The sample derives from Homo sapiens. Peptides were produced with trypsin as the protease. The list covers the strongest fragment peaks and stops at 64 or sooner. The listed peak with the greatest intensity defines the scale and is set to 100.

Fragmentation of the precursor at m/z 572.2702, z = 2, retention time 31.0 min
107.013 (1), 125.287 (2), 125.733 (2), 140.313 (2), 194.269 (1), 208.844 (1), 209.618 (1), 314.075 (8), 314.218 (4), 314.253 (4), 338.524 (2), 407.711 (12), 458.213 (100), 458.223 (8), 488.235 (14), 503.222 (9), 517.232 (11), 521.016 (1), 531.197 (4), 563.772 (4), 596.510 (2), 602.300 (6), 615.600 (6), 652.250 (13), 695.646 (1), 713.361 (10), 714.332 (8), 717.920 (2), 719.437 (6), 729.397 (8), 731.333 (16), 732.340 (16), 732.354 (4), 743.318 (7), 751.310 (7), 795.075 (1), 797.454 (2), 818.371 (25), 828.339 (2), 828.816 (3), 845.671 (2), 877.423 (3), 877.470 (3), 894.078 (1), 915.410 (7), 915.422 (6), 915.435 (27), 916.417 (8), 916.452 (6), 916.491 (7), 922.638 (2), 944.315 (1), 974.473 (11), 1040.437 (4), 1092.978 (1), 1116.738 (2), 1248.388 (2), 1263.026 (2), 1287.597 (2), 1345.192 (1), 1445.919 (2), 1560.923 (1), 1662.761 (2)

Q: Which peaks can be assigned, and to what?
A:
458.213: y7^2
503.222: y3
602.300: y4
731.333: y5
818.371: y6
915.422: y7

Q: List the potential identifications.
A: LDPSEVY(ph)LK (prob. 99%)

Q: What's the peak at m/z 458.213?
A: That's y7^2 at m/z 458.213, in other words the last 7 residues (PSEVYLK), charge 2+.

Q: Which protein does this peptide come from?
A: Membrane-associated guanylate kinase, WW and PDZ domain-containing protein 3 (MAGI3, Q5TCQ9), residues 702 to 710.

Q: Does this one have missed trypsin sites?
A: Missed cleavages: none.

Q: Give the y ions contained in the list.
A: y3, y4, y5, y6 and y7.